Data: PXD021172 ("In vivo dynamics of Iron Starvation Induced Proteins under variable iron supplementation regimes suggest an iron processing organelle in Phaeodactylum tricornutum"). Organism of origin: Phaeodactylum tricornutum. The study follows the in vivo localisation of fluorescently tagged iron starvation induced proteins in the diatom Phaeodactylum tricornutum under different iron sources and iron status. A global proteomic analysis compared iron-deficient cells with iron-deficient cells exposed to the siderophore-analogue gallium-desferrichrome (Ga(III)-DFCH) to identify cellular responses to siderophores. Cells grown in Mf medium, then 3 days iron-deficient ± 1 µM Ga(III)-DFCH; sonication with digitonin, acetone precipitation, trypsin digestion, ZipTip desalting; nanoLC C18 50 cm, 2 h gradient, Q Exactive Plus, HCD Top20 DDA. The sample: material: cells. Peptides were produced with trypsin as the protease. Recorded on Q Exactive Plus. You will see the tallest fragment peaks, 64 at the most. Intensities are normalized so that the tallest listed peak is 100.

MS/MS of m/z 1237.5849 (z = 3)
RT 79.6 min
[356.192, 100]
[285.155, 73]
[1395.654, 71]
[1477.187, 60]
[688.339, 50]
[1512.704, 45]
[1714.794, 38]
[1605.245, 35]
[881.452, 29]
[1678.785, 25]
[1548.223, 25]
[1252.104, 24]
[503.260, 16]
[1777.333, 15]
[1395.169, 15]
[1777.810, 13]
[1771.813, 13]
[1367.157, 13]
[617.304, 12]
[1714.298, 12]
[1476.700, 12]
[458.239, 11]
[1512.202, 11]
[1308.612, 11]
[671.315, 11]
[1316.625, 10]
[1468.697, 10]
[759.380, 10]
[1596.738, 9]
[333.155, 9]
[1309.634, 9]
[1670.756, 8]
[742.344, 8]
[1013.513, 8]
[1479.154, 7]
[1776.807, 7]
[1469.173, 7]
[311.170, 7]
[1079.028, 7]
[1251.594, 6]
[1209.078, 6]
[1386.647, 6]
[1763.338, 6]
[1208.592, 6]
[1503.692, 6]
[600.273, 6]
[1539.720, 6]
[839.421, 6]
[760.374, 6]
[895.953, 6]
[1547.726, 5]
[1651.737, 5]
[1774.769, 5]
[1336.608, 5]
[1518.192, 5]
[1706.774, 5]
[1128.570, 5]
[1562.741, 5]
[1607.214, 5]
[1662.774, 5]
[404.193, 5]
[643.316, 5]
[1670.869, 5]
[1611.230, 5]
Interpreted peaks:
| m/z | ion |
|---|---|
| 285.155 | b2 |
| 333.155 | NAF internal |
| 356.192 | b3 |
| 404.193 | AFNA internal |
| 503.260 | b4 |
| 600.273 | b5-17 |
| 617.304 | b5 |
| 671.315 | b6-17 |
| 688.339 | b6 |
| 742.344 | b7-17 |
| 759.380 | b7 |
| 839.421 | y14^2 |
| 881.452 | y7 |
| 895.953 | y15^2 |
| 1251.594 | y21^2 |
| 1308.612 | y11 |
| 1386.647 | y24-17^2 |
| 1395.169 | y24^2 |
| 1476.700 | y25^2 |
| 1503.692 | y26-17^2 |
| 1512.202 | y26^2 |
| 1547.726 | y27^2 |
ID: [Carbamidomethyl]-INAFNAAYGTESC[Carbamidomethyl]VMSFIVNRPSNEPGFYLER - 40%
Neutral mass: 3709.733 Da